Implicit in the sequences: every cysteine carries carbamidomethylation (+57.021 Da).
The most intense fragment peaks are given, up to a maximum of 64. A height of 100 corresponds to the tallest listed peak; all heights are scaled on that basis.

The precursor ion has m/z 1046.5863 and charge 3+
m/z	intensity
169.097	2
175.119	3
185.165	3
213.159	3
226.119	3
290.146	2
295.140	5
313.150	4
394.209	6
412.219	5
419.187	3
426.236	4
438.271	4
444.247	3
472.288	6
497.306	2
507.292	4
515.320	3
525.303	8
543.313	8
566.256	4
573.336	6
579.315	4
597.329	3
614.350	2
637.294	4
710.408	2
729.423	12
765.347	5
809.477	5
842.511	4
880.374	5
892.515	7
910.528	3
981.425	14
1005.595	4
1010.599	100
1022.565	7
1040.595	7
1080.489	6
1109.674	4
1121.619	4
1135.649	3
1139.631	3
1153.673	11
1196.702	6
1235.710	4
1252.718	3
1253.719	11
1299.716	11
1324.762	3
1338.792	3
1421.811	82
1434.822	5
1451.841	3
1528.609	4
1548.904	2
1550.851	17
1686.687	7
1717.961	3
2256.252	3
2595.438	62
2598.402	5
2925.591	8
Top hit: VLGSSVPLEASVLVTIEPAGSVPALGVTPTVR and a sodium ion in place of a proton (+21.982 Da), position not fixed by the fragments
Chance of being right: 90%
Protein: Basement membrane-specific heparan sulfate proteoglycan core protein (HSPG2, P98160); Position in protein: 2409-2440; Protein's organism: Homo sapiens; Observed mass: 3136.737 Da
Assigned peaks:
169.097	2	int. PA
175.119	3	y1
185.165	3	a2
213.159	3	b2
226.119	3	int. PAG
290.146	2	?
295.140	5	?
313.150	4	int. PAGS
394.209	6	?
412.219	5	int. PAGSV
419.187	3	?
426.236	4	b5-H2O
438.271	4	int. PALGV
444.247	3	b5
472.288	6	y4
497.306	2	?
507.292	4	?
515.320	3	a6
525.303	8	b6-H2O
543.313	8	b6
566.256	4	?
573.336	6	y5
579.315	4	?
597.329	3	int. PLEASV
614.350	2	?
637.294	4	?
710.408	2	?
729.423	12	y7
765.347	5	?
809.477	5	?
842.511	4	y8
880.374	5	?
892.515	7	?
910.528	3	?
981.425	14	?
1005.595	4	?
1010.599	100	y10
1022.565	7	?
1040.595	7	?
1080.489	6	?
1109.674	4	y11
1121.619	4	b12-H2O
1135.649	3	?
1139.631	3	b12
1153.673	11	?
1196.702	6	y12
1235.710	4	y13-H2O
1252.718	3	b13
1253.719	11	y13
1299.716	11	?
1324.762	3	y14
1338.792	3	?
1421.811	82	y15
1434.822	5	b15-H2O
1451.841	3	?
1528.609	4	?
1548.904	2	?
1550.851	17	?
1686.687	7	?
1717.961	3	?
2256.252	3	y23
2595.438	62	y26
2598.402	5	?
2925.591	8	y30

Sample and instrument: Taxon: Homo sapiens. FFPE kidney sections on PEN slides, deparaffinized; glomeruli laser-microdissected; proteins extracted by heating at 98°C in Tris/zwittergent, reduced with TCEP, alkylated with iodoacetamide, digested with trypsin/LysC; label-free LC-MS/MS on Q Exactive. Recorded for this sample: material: kidney glomeruli (laser-microdissected, FFPE biopsy); clinical group: membranous nephropathy. The peptides come from proteins digested with trypsin. Acquired on Q Exactive.